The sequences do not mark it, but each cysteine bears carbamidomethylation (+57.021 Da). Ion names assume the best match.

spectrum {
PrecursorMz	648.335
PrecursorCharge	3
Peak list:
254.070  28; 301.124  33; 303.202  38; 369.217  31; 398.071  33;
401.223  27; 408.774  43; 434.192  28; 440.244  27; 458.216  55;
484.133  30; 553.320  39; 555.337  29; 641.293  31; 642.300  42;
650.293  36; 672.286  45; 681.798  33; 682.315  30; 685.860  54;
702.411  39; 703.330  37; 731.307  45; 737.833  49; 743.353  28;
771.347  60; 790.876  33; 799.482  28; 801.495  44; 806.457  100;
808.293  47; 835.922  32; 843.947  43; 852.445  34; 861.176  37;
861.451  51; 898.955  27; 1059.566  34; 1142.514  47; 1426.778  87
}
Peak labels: 303.20: y3 +VGK; 702.41: y7; 801.50: y8 +V; 1059.57: y10 +EE; 806.46: y15^2; 672.29: b6; 771.35: b7 +V; 1142.51: b10 +IEE; 898.96: b17^2; 743.35: a7
Candidate peptides: {"SDEPKDVIEEVTQAVVGK": "90%"}
Formula: C83H139N21O32
Monoisotopic mass: 1941.9895 Da
Bonds covered: 8 of 17
Protein: Golgb1 protein (Golgb1, B2RWW2)
Residues: 1767-1784
Taxon: Mus musculus
Stretches of unproven order: S1-E3, P4-D6, T12-V15, V16-G17

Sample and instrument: Sample origin: Mus musculus. Sample conditions: material: sperm from caudal epididymis; time: 8 weeks old; multiplexed genotypes: Tmem232 knockout and wild type. The peptides result from digestion with trypsin. For these measurements the instrument was timsTOF Pro. Where isotope peaks gave a fragment's charge, it was converted to its singly charged m/z.